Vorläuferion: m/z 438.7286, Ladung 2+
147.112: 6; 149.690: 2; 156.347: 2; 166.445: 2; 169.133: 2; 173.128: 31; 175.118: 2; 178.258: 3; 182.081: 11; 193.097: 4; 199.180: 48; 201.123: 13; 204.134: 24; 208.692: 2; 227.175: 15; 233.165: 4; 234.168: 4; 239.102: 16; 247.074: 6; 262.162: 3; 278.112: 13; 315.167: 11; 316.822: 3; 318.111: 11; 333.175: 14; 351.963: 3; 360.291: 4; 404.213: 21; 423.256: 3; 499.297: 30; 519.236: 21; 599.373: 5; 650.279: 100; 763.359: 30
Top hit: LLMDAEGK
How sure: almost certain
Other candidates: none
Theoretical neutral mass: 875.4423 Da; Precursor mass error: +0.4 ppm; Backbone bonds with an ion: 7 of 7; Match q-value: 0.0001; From protein: Heterogeneous nuclear ribonucleoprotein M (HNRNPM, P52272); Protein's organism: Homo sapiens; Cleavage: one end was not made by the enzyme; Stretches of unproven order: none
Identified fragments: y1 147.112, y2 204.134, y3 333.175, y4 404.213, y5 519.236, y6 650.279, y7 763.359, b2 227.175, y3-H2O 315.167, a2 199.180, internal-MD 247.074, internal-MDA 318.111

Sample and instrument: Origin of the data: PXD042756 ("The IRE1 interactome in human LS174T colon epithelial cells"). The sample was obtained from Homo sapiens. Sample details: strain: LS174T; material: colon epithelial cell line. The digesting enzyme was trypsin. Spectra from Q Exactive. These are deconvoluted peaks, so an ion of higher charge, the precursor included, can appear at its 1+ m/z.